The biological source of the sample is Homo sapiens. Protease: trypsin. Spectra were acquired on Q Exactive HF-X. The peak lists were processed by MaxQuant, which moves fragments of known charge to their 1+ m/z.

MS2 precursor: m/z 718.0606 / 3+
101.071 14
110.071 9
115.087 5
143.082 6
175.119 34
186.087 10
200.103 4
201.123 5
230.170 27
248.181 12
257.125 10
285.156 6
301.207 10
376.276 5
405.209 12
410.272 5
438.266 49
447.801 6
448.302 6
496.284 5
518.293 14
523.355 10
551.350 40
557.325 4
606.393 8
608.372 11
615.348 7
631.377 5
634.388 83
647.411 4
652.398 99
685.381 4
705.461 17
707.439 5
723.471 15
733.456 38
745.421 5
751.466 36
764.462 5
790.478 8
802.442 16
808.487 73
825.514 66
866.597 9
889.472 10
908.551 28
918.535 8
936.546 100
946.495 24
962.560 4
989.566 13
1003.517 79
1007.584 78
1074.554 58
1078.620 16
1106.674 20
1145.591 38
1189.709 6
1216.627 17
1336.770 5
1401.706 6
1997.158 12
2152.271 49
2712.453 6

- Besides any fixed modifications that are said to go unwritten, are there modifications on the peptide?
  Yes, list a TMT 6/10/11-plex tag on the N-terminus.

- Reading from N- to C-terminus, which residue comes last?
  Arginine, written R.

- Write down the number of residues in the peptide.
  20 residues in total.

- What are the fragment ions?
  175.119	y(1) +R
405.209	y(3) +TE
518.293	y(4) +L
631.377	y(5) +L
745.421	y(6) +N
802.442	y(7) +G
889.472	y(8) +S
946.495	y(9) +G
1003.517	y(10) +G
1074.554	y(11) +A
1145.591	y(12) +A
1216.627	y(13) +A
1401.706	y(15) +GQ
301.207	b(1) +[TMT6plex]-A
438.266	b(2) +H
551.350	b(3) +L
652.398	b(4) +T
751.466	b(5) +V
808.487	b(6) +G
936.546	b(7) +Q
1007.584	b(8) +A
1078.620	b(9) +A
634.388	b(4)-H2O
733.456	b(5)-H2O
790.478	b(6)-H2O
918.535	b(7)-H2O
989.566	b(8)-H2O
410.272	a(2)
523.355	a(3)
723.471	a(5)
908.551	a(7)
115.087	internal AA-CO
143.082	internal AA
186.087	internal GQ
200.103	internal QA
201.123	internal TV
257.125	internal GQA
285.156	internal VGQ
101.071	imm. Q
110.071	imm. H
230.170	tag ion

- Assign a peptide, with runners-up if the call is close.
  {"[TMT6plex]-AHLTVGQAAAGGSGNLLTER": "99%"}

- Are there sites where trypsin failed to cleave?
  There are none.

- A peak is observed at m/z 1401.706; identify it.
  m/z 1401.706 is identified as y(15), representing the last 15 residues (GQAAAGGSGNLLTER), charge 1+.

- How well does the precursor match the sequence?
  Error 0.0 ppm vs. calculated m/z 718.0606.

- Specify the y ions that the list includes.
  y1, y3, y4, y5, y6, y7, y8, y9, y10, y11, y12, y13 and y15.